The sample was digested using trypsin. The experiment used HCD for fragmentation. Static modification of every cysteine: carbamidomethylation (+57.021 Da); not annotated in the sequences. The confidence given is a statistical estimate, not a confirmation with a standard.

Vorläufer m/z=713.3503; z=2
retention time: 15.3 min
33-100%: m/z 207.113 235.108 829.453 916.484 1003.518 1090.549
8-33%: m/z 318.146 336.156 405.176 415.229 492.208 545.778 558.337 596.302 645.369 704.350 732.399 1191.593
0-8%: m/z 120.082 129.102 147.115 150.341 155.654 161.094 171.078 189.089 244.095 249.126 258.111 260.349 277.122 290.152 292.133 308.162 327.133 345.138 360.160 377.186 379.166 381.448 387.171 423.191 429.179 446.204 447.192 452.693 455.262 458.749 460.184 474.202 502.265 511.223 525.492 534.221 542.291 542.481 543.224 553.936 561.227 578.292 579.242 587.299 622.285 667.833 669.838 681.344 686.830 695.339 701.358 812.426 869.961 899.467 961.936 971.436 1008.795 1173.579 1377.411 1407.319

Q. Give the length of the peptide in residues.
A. 14 amino acid residues.

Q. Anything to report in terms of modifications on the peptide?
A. Negative.

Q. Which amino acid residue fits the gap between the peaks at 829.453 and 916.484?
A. A residue mass of 87.032, that of serine (S), matches the observed gap of 87.031.

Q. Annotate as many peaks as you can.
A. 147.115 -> y1+ +K, 558.337 -> y5+, 645.369 -> y6+ +S, 732.399 -> y7+ +S, 829.453 -> y8+ +P, 415.229 -> y8++, 916.484 -> y9+ +S, 458.749 -> y9++, 1003.518 -> y10+ +S, 502.265 -> y10++, 1090.549 -> y11+ +S, 545.778 -> y11++, 1191.593 -> y12+ +T, 596.302 -> y12++, 669.838 -> y13++ +F, 235.108 -> b2+ +SF, 336.156 -> b3+ +T, 423.191 -> b4+ +S, 129.102 -> y1-H2O+, 812.426 -> y8-NH3+, 899.467 -> y9-NH3+, 1173.579 -> y12-H2O+, 587.299 -> y12-H2O++, 318.146 -> b3-H2O+, 405.176 -> b4-H2O+, 492.208 -> b5-H2O+, 579.242 -> b6-H2O+, 207.113 -> a2+, 308.162 -> a3+, 704.350 -> precursor-H2O++, 249.126 -> int. FT, 120.082 -> immonium F

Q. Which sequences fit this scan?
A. SFTSSSPSSPSRAK - 99%

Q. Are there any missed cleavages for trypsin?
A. The number of missed sites is 1: after R12.

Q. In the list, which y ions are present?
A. y1, y5, y6, y7, y8, y9, y10, y11, y12 and y13.

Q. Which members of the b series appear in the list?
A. b2, b3 and b4.